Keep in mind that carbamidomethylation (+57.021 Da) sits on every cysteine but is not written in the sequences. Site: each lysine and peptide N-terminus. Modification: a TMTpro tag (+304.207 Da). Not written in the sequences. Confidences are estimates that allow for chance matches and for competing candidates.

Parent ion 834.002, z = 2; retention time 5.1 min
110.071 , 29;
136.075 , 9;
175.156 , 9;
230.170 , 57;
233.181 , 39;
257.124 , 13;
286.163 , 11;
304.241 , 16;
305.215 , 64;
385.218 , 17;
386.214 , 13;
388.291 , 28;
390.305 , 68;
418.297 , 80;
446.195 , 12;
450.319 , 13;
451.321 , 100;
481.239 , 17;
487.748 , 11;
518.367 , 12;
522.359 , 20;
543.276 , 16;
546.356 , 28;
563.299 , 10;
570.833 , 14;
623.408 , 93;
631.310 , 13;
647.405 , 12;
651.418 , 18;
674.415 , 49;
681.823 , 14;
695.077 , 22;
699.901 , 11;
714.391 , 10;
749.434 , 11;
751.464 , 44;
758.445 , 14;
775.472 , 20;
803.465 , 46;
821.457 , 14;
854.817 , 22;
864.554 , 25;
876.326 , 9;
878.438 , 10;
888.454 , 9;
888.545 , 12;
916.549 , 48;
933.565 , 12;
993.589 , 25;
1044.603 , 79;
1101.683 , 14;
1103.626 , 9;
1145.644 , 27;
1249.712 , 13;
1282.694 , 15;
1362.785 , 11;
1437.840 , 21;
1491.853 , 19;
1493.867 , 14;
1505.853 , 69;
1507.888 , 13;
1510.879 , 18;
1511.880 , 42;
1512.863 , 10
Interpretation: IQQELQTAK
Confidence: confident
Molecular formula: C61[13C]14H129N15[15N]4O22; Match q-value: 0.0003; Organism: Homo sapiens; Observed mass: 1665.989 Da; Residues whose order the peaks leave open: none
Peaks accounted for:
110.071 , 29 unassigned;
136.075 , 9 unassigned;
175.156 , 9 unassigned;
230.170 , 57 unassigned;
233.181 , 39 unassigned;
257.124 , 13 internal-QQ;
286.163 , 11 unassigned;
304.241 , 16 unassigned;
305.215 , 64 whole tag;
385.218 , 17 unassigned;
386.214 , 13 unassigned;
388.291 , 28 unassigned;
390.305 , 68 a1;
418.297 , 80 b1;
446.195 , 12 unassigned;
450.319 , 13 unassigned;
451.321 , 100 y1;
481.239 , 17 unassigned;
487.748 , 11 unassigned;
518.367 , 12 a2;
522.359 , 20 y2;
543.276 , 16 unassigned;
546.356 , 28 b2;
563.299 , 10 unassigned;
570.833 , 14 unassigned;
623.408 , 93 y3;
631.310 , 13 unassigned;
647.405 , 12 unassigned;
651.418 , 18 unassigned;
674.415 , 49 b3;
681.823 , 14 unassigned;
695.077 , 22 unassigned;
699.901 , 11 unassigned;
714.391 , 10 unassigned;
749.434 , 11 unassigned;
751.464 , 44 y4;
758.445 , 14 unassigned;
775.472 , 20 unassigned;
803.465 , 46 b4;
821.457 , 14 unassigned;
854.817 , 22 unassigned;
864.554 , 25 y5;
876.326 , 9 unassigned;
878.438 , 10 unassigned;
888.454 , 9 unassigned;
888.545 , 12 a5;
916.549 , 48 b5;
933.565 , 12 unassigned;
993.589 , 25 y6;
1044.603 , 79 b6;
1101.683 , 14 unassigned;
1103.626 , 9 y7-H2O;
1145.644 , 27 b7;
1249.712 , 13 y8;
1282.694 , 15 unassigned;
1362.785 , 11 unassigned;
1437.840 , 21 unassigned;
1491.853 , 19 unassigned;
1493.867 , 14 unassigned;
1505.853 , 69 unassigned;
1507.888 , 13 unassigned;
1510.879 , 18 unassigned;
1511.880 , 42 unassigned;
1512.863 , 10 unassigned

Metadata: Sample: Homo sapiens. Conditions of this sample: run type: fraction series; material: spinal cord tissue; extract: high-pH reversed-phase peptide fraction; fraction: 87. Enzymatic digestion was performed using trypsin. Spectra from Orbitrap Astral, fragmentation method HCD.